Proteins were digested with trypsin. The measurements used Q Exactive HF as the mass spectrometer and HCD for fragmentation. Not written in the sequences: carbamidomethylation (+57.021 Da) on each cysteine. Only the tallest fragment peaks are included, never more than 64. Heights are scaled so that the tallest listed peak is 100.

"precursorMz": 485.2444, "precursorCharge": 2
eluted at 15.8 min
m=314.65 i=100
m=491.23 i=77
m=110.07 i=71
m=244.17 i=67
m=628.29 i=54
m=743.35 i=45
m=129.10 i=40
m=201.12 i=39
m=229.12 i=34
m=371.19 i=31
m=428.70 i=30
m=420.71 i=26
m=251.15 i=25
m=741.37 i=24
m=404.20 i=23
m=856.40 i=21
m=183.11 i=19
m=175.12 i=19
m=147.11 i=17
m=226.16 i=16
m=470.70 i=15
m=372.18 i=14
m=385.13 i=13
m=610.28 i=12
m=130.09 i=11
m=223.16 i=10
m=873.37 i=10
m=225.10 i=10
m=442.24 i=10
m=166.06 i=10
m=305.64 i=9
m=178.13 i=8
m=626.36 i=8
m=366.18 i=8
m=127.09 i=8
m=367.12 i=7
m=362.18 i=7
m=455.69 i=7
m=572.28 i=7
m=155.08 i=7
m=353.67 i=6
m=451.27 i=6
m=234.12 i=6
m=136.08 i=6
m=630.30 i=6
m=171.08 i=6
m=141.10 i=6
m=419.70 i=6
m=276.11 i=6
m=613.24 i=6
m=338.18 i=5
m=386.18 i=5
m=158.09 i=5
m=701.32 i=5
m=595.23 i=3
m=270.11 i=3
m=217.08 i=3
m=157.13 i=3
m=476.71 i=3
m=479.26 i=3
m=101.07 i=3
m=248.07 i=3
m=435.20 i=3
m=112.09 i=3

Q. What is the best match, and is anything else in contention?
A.
* LDLHSCPK, near certain, 99%

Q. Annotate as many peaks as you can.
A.
110.07: immonium H
129.10: y1-H2O+
130.09: y1-NH3+
147.11: y1+
201.12: a2+
223.16: internal-LH-CO
225.10: internal-HS
226.16: y2-H2O+
229.12: b2+
244.17: y2+
248.07: internal-SC
251.15: internal-LH
305.64: y5-H2O++
314.65: y5++
338.18: internal-LHS
362.18: y6-H2O++
366.18: internal-DLH
367.12: internal-HSC-H2O
371.19: y6++
385.13: internal-HSC
386.18: y3-H2O+
404.20: y3+
419.70: y7-H2O++
428.70: y7++
451.27: a4+
479.26: b4+
491.23: y4+
610.28: y5-H2O+
628.29: y5+
741.37: y6+
856.40: y7+

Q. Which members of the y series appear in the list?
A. y1, y2, y3, y4, y5, y6 and y7.

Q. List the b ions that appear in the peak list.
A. b2 and b4.